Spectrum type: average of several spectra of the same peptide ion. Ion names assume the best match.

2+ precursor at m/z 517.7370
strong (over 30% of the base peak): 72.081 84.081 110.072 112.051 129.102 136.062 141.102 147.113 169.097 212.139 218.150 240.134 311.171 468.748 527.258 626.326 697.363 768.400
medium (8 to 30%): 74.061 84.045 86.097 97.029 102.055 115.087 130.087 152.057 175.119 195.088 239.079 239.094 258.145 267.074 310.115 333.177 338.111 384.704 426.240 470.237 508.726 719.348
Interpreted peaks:
ion	m/z
y(1) +K	147.113
y(2) +A	218.150
y(3) +D	333.177
y(4) +H	470.237
y(5) +G	527.258
y(6) +V	626.326
y(7) +A	697.363
y(8) +A	768.400
y(8)²⁺	384.704
b(2) +S(ph)V	267.074
b(3) +A	338.111
y(1)-H2O	129.102
y(1)-NH3	130.087
b(2)-H3PO4	169.097
b(3)-H3PO4	240.134
b(4)-H3PO4	311.171
b(8)-H3PO4	719.348
a(2)	239.079
a(3)	310.115
parent-H3PO4²⁺	468.748
GH internal	195.088
imm. V	72.081
imm. K-NH3	84.081
imm. H	110.072
Potential peptides:
1. S(ph)VAAVGHDAK (confident)
Calculated mass: 1033.4594 Da
Intensity explained: 71%
Bond coverage: 8 of 9
Order taken from the database: S1-V2

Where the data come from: Material from Escherichia coli was analysed. Note that fragmentation was by HCD.